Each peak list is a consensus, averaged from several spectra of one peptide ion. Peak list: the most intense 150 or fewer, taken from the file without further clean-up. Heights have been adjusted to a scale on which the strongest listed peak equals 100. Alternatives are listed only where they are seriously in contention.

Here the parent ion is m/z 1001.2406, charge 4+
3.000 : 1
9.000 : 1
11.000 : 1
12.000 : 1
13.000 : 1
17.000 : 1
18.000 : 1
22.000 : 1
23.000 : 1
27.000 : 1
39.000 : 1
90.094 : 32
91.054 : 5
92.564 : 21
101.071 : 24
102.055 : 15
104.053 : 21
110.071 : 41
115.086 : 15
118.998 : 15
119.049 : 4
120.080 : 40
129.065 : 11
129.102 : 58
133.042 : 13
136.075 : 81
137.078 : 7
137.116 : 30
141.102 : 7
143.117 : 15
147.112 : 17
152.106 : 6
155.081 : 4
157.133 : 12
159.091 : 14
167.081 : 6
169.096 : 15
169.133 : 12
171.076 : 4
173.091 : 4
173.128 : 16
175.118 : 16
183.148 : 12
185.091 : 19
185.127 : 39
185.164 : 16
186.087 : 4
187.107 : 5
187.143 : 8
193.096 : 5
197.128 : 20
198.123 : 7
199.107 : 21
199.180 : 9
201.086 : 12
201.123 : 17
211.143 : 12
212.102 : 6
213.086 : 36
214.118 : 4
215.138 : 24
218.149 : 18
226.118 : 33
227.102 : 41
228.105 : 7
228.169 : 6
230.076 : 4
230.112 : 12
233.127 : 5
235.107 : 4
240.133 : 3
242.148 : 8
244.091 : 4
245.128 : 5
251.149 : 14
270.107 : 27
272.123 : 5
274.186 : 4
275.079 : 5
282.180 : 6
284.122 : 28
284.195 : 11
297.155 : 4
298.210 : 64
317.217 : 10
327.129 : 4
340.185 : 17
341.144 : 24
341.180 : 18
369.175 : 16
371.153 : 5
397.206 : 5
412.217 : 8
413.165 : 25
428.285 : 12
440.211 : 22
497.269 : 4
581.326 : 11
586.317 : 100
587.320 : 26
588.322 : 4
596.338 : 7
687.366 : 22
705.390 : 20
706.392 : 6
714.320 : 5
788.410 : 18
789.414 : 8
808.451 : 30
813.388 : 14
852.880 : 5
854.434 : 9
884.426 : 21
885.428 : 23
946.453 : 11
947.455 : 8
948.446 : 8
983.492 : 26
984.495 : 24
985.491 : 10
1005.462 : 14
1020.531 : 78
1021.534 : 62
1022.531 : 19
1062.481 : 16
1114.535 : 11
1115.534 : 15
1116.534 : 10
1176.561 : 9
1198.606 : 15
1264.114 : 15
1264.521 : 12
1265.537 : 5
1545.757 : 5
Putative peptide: VKTGVGYPQLSAVIECADAAHGLGGMIVSDGGC[Carbamidomethyl]TTPGDVAK
Posterior probability: 0.90
Other candidates: none
Formula: C170H277N47O58S3; Calculated mass: 4000.9333 Da; Explained intensity: 34%; Protein: GMP reductase (guaC, P60560); Organism: Escherichia coli
Peak annotations: 147.112 (y1), 218.149 (y2), 317.217 (y3), 586.317 (y6), 687.366 (y7), 788.410 (y8), 948.446 (y9), 1005.462 (y10), 1062.481 (y11), 228.169 (b2), 705.390 (b7), 129.102 (y1-H2O), 201.123 (y2-NH3), 852.880 (y18-NH3²⁺), 211.143 (b2-NH3), 214.118 (int. GVG), 230.076 (int. DGG), 270.107 (int. PGD), 272.123 (int. GDV), 275.079 (int. GGC[Carbamidomethyl]), 284.195 (int. AVI), 369.175 (int. PGDV), 371.153 (int. TPGD), 440.211 (int. PGDVA), 497.269 (int. PQLSA), 596.338 (int. PQLSAV), 101.071 (Imm-Q), 102.055 (Imm-E), 104.053 (Imm-M), 110.071 (Imm-H), 133.042 (Imm-C(cam)), 136.075 (Imm-Y), 137.078 (Imm-Y isotope), 587.320 (y6 isotope), 588.322 (y6 2nd isotope), 706.392 (b7 isotope), 789.414 (y8 isotope)

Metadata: The origin of the sample is Escherichia coli. Fragmentation mode: HCD.